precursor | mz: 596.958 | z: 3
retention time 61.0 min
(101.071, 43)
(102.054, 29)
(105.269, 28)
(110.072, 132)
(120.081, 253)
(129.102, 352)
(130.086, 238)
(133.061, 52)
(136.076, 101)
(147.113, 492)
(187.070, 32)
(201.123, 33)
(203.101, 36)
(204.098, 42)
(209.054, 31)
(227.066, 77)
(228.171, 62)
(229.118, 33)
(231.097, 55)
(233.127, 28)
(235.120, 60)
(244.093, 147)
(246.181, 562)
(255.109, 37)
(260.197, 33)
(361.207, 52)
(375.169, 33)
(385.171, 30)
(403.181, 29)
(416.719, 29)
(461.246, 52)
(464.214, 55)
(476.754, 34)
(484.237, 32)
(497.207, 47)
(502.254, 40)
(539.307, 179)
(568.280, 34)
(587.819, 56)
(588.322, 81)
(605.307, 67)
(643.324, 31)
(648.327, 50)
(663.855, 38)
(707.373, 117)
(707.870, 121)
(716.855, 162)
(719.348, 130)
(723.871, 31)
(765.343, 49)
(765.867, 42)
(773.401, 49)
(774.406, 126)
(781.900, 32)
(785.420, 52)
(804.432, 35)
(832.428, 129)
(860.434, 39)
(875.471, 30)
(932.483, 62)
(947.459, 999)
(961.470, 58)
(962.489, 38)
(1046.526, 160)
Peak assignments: [(147.113, "y1+"), (260.197, "y2+"), (476.754, "y8++"), (648.327, "y11++"), (716.855, "y12++"), (773.401, "y13++"), (244.093, "b2+"), (765.343, "b13++"), (129.102, "y1-H2O+"), (130.086, "y1-NH3+"), (227.066, "b2-NH3+"), (101.071, "Q immonium"), (102.054, "E immonium"), (110.072, "H immonium"), (136.076, "Y immonium")]
Leading candidate: DQIHDVEGRYMQGLK (strong, 90%)
Modified residues: none
From protein: Leucine-rich repeat flightless-interacting protein 2 (Lrrfip2, A0A668KLE1)
Position in protein: 353-367
Organism: Mus musculus
Observed mass: 1787.852 Da

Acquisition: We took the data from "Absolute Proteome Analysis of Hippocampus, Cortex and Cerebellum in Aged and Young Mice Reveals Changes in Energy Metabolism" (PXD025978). organism=Mus musculus. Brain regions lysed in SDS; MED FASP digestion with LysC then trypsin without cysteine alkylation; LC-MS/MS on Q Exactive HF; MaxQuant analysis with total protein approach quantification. Sample details: strain: C57BL/10J; extract: SDS lysate, MED FASP LysC and trypsin digest. Cleaved with trypsin. Fragmentation by HCD; spectra measured on Q Exactive HF.